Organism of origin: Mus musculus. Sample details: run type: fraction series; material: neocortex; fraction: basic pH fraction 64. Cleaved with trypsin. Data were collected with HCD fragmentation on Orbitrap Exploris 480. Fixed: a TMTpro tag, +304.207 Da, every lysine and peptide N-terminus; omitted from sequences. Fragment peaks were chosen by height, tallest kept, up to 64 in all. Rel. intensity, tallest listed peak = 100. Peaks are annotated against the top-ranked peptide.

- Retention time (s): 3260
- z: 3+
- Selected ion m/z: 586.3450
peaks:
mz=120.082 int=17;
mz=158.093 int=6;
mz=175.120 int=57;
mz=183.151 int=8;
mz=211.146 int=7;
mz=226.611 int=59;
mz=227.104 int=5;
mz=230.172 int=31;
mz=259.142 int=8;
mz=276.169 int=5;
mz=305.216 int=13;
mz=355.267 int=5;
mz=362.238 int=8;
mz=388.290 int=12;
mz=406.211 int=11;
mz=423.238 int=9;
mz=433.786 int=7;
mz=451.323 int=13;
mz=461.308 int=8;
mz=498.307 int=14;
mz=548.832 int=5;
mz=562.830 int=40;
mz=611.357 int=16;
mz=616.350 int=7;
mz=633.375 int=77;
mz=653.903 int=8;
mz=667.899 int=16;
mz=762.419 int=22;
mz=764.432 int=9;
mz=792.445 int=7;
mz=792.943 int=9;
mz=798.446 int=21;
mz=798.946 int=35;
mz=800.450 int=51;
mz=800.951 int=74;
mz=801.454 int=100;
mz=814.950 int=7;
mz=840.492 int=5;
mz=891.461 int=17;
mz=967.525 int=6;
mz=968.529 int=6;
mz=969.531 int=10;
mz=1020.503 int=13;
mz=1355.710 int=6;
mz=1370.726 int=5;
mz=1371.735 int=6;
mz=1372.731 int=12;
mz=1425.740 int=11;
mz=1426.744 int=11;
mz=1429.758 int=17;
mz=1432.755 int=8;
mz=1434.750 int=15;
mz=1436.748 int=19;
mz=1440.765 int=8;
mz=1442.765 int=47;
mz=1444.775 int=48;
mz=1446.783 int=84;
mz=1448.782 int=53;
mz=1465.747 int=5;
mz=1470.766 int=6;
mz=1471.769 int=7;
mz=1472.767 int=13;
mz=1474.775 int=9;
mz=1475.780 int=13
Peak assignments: {"y1": 175.12, "y2": 276.17, "y3": 423.24, "y5": 633.38, "y6": 762.42, "y7": 891.46, "y8": 1020.50, "b2^2+": 433.79, "b3^2+": 498.31, "b4^2+": 562.83, "b5^2+": 611.36, "b6^2+": 667.90, "y1-NH3": 158.09, "y2-NH3": 259.14, "y3-NH3": 406.21, "y5-NH3": 616.35, "F immonium": 120.08, "cleaved tag": 305.22}
Shortlist:
- KEEEPIFTR, 99%
Modified residues: only the fixed ones
Molecular formula: C67[13C]14H131N15[15N]4O23
Explained intensity: 28%
Bond coverage: 8 of 8
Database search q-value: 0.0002
Order taken from the database: none